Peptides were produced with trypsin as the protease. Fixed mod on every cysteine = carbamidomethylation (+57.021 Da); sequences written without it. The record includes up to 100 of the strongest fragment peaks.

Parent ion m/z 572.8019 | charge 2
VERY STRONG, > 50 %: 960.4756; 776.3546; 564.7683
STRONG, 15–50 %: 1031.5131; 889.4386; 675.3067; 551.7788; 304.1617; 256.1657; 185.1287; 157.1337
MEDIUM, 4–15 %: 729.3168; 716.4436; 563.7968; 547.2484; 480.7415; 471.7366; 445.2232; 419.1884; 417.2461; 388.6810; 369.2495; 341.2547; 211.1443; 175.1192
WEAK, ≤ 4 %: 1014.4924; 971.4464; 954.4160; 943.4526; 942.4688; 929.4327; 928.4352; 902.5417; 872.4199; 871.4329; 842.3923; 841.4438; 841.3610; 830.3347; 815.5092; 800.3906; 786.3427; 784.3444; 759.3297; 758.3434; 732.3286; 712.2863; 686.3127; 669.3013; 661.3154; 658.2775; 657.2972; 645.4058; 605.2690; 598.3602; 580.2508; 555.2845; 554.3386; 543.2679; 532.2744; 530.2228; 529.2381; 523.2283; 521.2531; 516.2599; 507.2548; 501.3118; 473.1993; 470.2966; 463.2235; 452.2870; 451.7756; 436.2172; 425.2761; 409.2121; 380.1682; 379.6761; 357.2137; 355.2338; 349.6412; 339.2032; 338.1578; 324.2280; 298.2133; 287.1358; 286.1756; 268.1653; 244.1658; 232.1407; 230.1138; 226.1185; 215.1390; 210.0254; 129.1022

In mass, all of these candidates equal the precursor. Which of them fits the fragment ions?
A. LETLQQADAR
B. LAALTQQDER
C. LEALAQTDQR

The answer is B. b and y ions that find a matching peak: 3 for A, 20 for B and 3 for C.

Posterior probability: 99%
Fragment assignments: 776.35 y6 | 960.48 y8 | 256.17 b3 | 185.13 b2 | 889.44 y7 | 675.31 y5 | 157.13 a2 | 1031.51 y9 | 304.16 y2 | 547.25 y4 | 471.74 y8-H2O++ | 341.25 a4 | 175.12 y1 | 388.68 y6++ | 480.74 y8++ | 419.19 y3 | 445.22 y7++ | 369.25 b4 | 563.80 prec-H2O++ | 357.21 AALT internal | 658.28 y5-NH3 | 436.22 y7-H2O++ | 942.47 y8-H2O | 507.25 y9-H2O++ | 286.18 ALT internal | 759.33 y6-NH3 | 516.26 y9++ | 943.45 y8-NH3 | 470.30 b5 | 758.34 y6-H2O | 871.43 y7-H2O | 452.29 b5-H2O | 230.11 TQ internal | 657.30 y5-H2O | 872.42 y7-NH3 | 380.17 y6-NH3++ | 473.20 TQQD internal | 379.68 y6-H2O++ | 841.44 b8 | 530.22 y4-NH3 | 215.14 LT internal | 268.17 ALT-H2O internal | 529.24 y4-H2O | 598.36 b6 | 1014.49 y9-NH3 | 287.14 y2-NH3 | 338.16 y5++
Likely interfering peptide: GSVSVAAAVTKR, 2+, precursor 573.34. Ions: 645.41 y6 | 716.44 y7 | 815.51 y8 | 902.54 y9